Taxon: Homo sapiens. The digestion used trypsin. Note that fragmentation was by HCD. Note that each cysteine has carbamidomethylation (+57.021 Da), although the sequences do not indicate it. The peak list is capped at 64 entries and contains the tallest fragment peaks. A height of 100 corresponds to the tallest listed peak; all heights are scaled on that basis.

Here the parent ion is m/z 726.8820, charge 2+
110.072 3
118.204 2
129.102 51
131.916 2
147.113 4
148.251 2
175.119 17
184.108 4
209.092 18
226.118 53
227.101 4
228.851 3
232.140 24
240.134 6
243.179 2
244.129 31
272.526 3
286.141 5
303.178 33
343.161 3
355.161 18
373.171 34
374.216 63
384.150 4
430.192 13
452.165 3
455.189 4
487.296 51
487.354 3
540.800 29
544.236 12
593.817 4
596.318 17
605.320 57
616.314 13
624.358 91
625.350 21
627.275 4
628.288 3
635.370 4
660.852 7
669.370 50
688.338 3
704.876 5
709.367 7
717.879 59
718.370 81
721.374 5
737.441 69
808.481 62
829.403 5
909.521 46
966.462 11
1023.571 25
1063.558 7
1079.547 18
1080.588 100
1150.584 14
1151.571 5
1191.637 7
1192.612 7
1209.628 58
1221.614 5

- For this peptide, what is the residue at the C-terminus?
  R (arginine).

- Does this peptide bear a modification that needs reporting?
  No modification to report.

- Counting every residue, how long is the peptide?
  Its length is 14 residues.

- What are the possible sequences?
  DKEGNTALHLAAGR
P(correct): 0.99

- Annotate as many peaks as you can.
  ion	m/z
y11	1080.59
y6	624.36
precursor-NH3²⁺	718.37
y7	737.44
y4	374.22
y8	808.48
precursor-H2O²⁺	717.88
y12	1209.63
y12²⁺	605.32
b2-H2O	226.12
y5	487.30
y13²⁺	669.37
y9	909.52
b3	373.17
y3	303.18
b2	244.13
y11²⁺	540.80
y10	1023.57
y2	232.14
b10	1079.55
b3-H2O	355.16
y12-H2O²⁺	596.32
y1	175.12
b11	1150.58
b4	430.19
b5	544.24
b9	966.46
y12-NH3	1192.61
y11-NH3	1063.56
y12-H2O	1191.64
y13-NH3²⁺	660.85
b8	829.40
b12	1221.61
b6-H2O	627.28
b2-NH3	227.10
imm. H	110.07

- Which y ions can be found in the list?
  y1, y2, y3, y4, y5, y6, y7, y8, y9, y10, y11, y12 and y13.

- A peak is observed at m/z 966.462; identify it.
  The signal at m/z 966.462 corresponds to b9, namely the first 9 residues (DKEGNTALH), charge 1+.

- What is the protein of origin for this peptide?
  Ankyrin repeat and death domain-containing protein 1A (ANKDD1A, Q495B1), residues 189 to 202.

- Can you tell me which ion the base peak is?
  The peak at m/z 1080.588 belongs to y11, i.e. the last 11 residues (GNTALHLAAGR), charge 1+.